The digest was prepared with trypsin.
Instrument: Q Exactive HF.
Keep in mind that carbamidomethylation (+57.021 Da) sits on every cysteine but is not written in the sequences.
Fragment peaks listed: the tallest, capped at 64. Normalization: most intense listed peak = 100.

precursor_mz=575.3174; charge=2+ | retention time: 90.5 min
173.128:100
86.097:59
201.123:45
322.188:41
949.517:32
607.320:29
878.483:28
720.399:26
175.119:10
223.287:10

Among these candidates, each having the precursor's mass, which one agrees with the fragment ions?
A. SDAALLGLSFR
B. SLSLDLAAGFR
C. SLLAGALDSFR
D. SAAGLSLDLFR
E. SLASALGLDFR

E; SLASALGLDFR. The b and y ion matches total 2 for A, 4 for B, 4 for C, 2 for D and 7 for E.

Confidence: firm
Ions assigned:
86.097	imm L/I
173.128	a2
175.119	y1
201.123	b2
322.188	y2
607.320	y5
720.399	y6
878.483	y8
949.517	y9